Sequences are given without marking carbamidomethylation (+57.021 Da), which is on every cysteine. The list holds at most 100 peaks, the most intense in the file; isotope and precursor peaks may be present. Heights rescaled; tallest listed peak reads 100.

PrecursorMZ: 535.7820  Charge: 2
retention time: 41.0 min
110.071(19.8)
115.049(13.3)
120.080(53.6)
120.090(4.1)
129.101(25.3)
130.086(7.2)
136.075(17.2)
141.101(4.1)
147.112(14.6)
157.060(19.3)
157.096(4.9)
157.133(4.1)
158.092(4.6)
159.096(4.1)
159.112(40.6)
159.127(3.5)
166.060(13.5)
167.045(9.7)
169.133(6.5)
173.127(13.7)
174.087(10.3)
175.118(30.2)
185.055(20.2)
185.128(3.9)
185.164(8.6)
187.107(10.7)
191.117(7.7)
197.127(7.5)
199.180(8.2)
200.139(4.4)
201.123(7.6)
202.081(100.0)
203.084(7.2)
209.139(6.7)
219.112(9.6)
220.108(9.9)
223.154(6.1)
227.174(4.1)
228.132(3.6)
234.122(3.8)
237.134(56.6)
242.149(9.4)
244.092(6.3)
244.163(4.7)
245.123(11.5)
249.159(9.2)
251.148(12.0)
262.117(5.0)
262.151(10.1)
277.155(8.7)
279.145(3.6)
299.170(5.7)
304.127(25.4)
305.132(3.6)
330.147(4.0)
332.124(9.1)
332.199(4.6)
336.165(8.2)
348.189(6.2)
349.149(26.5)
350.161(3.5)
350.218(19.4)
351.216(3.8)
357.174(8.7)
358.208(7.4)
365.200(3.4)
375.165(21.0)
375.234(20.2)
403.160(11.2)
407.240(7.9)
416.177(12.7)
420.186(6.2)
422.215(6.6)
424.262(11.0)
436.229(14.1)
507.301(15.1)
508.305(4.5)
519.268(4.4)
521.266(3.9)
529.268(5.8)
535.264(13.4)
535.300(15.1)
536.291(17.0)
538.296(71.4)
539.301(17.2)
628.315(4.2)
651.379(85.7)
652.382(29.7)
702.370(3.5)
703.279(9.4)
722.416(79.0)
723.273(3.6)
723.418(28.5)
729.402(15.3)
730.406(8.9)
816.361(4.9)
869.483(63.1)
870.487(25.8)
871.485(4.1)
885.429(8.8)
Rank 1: SNFALYLSR
Probability correct: 0.99
Modifications: none; Elemental formula: C49H75N13O14; Theoretical neutral mass: 1069.5556 Da; Matched intensity: 56%; Cleavages seen: 7 of 8; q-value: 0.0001; Neutral mass: 1069.549 Da
Fragment matches: 202.08 b2+ | 651.38 y5+ | 722.42 y6+ | 538.30 y4+ | 869.48 y7+ | 120.08 immonium F | 175.12 y1+ | 652.38 y5+ isotope | 723.42 y6+ isotope | 349.15 b3+ | 870.49 y7+ isotope | 185.06 b2-NH3+ | 375.23 y3+ | 539.30 y4+ isotope | 136.08 immonium Y | 173.13 LS-CO internal | 245.12 y2-NH3+ | 403.16 b4-NH3+ | 174.09 a2+ | 262.15 y2+ | 219.11 FA internal | 249.16 LY-CO internal | 332.12 b3-NH3+ | 277.16 LY internal | 191.12 FA-CO internal | 201.12 LS internal | 358.21 y3-NH3+ | 203.08 b2+ isotope | 348.19 ALY internal | 420.19 b4+ | 262.12 NF internal | 158.09 y1-NH3+ | 157.13 AL-CO internal | 871.49 y7+ 2nd isotope | 185.13 AL internal | 521.27 y4-NH3+ | 234.12 NF-CO internal

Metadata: Enzyme: trypsin. MS instrument: Orbitrap Exploris 480 | fragmentation: HCD.